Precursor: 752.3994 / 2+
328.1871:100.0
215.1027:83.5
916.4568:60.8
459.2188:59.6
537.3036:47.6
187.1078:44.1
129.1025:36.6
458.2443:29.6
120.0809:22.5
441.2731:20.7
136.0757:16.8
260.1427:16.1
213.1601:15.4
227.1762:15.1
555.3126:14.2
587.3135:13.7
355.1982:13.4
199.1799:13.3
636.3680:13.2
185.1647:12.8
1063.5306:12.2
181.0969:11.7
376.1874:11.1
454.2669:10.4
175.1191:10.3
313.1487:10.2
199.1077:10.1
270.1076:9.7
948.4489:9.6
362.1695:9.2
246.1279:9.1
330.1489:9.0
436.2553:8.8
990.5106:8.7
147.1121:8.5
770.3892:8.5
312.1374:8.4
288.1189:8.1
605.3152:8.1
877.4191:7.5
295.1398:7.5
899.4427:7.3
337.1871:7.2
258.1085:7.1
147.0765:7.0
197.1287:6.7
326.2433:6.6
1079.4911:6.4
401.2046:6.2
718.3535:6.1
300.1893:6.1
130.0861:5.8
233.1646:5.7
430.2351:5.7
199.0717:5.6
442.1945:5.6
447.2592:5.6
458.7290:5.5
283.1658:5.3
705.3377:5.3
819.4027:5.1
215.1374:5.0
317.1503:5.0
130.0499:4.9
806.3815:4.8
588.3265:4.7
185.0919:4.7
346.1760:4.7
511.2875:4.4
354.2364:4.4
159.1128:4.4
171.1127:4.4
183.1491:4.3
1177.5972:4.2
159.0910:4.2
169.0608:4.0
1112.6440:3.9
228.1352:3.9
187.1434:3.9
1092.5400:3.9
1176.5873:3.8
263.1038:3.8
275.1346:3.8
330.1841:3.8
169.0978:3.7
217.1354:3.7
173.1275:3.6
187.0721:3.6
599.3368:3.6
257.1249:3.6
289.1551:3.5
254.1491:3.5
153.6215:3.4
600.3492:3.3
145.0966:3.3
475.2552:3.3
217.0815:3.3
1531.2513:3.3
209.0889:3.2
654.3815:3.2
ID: DVILFPTMKPSQQ
P(correct): 99%
Modifications: none
Theoretical neutral mass: 1502.7803 Da
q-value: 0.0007
Observed mass: 1502.784 Da
Stretches of unproven order: D1-V2
Peak labels: 120.0809 [F immonium]; 130.0499 [y1-17]; 147.0765 [y1]; 171.1127 [internal-PT-28]; 181.0969 [internal-PT-18]; 185.0919 [internal-PS]; 185.1647 [internal-VI-28]; 187.1078 [a2]; 199.1077 [internal-PT]; 199.1799 [internal-IL-28]; 213.1601 [internal-VI]; 215.1027 [b2]; 227.1762 [internal-IL]; 257.1249 [y2-18]; 258.1085 [y2-17]; 260.1427 [internal-MK]; 275.1346 [y2]; 295.1398 [internal-PSQ-18]; 300.1893 [a3]; 312.1374 [internal-PTM-18]; 313.1487 [internal-PSQ]; 326.2433 [internal-VIL]; 328.1871 [b3]; 330.1489 [internal-PTM]; 346.1760 [internal-FPT]; 362.1695 [y3]; 401.2046 [y7-18^2+]; 441.2731 [b4]; 442.1945 [y4-17]; 458.2443 [internal-PTMK]; 458.7290 [y8^2+]; 459.2188 [y4]; 587.3135 [y5]; 718.3535 [y6]; 819.4027 [y7]; 916.4568 [y8]; 1063.5306 [y9]

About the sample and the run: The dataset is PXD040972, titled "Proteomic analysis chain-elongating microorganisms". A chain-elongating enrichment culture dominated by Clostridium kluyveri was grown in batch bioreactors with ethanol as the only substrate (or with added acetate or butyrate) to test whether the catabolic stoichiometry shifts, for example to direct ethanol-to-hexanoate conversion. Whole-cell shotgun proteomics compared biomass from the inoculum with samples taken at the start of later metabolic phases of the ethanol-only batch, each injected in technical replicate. Conditions of this sample: organism: Clostridium kluyveri-dominated enrichment culture; material: cell pellet; medium: mineral medium. Digestion: trypsin. MS2 spectra: HCD, acquired on Q Exactive.